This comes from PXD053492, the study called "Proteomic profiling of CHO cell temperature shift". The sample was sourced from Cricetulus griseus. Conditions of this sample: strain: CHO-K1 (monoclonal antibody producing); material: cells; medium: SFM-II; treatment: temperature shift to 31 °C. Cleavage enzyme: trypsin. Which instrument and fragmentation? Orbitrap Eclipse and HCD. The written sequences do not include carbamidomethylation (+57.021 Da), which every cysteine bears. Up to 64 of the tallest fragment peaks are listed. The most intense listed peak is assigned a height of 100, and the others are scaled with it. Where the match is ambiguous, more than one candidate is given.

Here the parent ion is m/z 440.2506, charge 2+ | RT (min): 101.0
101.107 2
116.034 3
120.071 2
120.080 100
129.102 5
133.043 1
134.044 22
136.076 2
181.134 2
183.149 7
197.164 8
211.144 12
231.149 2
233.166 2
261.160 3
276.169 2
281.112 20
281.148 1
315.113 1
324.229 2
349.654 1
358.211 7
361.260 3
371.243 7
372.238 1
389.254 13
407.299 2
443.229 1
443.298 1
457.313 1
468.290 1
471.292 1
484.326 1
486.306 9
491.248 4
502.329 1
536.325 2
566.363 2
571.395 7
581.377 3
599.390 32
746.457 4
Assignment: KFLPLFD
Conf.: fairly high, 95%
Mods: none
Elemental formula: C45H66N8O10
Calculated monoisotopic mass: 878.4902 Da
Explained intensity: 87%
Bonds covered: 5 of 6
Observed mass: 878.487 Da
Termini: one end was not made by the enzyme
Residues the ladder does not order: K1-F2
Peak labels: a1 101.107 | y1-H2O 116.034 | imm(F) 120.080 | y1 134.044 | internal LP-CO 183.149 | internal LP 211.144 | internal FL-CO 233.166 | internal FL 261.160 | b2 276.169 | y2 281.112 | internal LPL 324.229 | internal FLP 358.211 | a3 361.260 | b3-H2O 371.243 | b3 389.254 | internal FLPL 471.292 | b4 486.306 | y4 491.248 | a5 571.395 | b5-H2O 581.377 | b5 599.390 | b6 746.457